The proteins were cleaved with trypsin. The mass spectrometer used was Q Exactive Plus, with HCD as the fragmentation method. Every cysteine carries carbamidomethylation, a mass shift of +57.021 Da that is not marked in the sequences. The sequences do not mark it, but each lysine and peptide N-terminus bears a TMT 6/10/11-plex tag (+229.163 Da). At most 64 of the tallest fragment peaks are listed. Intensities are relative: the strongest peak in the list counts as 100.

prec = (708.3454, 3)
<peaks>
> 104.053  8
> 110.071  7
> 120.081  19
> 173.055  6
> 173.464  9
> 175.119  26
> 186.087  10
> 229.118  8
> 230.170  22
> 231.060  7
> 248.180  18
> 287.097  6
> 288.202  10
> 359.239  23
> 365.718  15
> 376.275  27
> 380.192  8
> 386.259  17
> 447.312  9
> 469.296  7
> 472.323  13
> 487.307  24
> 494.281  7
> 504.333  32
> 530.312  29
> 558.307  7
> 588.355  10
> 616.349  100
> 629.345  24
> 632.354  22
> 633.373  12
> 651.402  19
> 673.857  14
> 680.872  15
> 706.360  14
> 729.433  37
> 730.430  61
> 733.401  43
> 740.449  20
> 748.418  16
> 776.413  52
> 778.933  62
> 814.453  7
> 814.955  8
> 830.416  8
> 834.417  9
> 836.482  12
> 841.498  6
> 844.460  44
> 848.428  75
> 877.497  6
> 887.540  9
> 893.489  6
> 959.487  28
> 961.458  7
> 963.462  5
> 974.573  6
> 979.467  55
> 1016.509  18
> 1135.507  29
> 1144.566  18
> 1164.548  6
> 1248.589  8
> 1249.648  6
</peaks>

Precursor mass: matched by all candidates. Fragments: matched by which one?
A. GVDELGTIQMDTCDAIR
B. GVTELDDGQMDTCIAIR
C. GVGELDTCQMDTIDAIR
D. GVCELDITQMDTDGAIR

B.

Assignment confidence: 0.99
Explained peaks:
imm. M 104.053
DG internal 173.055
y1 175.119
GQ internal 186.087
LD internal 229.118
cleaved tag 230.170
DD internal 231.060
y2 288.202
y3 359.239
b2 386.259
b3-H2O 469.296
y4 472.323
b3 487.307
a4 588.355
b4 616.349
y5 632.354
b5 729.433
y6 733.401
y7-H2O 830.416
b6 844.460
y7 848.428
b7 959.487
y8-H2O 961.458
y8 979.467
b8 1016.509
b9 1144.566
y10 1164.548
Looks chimeric with: TYPDAGEGDLFPEQK, 3+, precursor 709.03. Ions: y1 376.275, b2 494.281, y2 504.333, y3 633.373, b4 706.360, y4 730.430, b6 834.417, y5 877.497, b7 963.462, b9 1135.507, b10 1248.589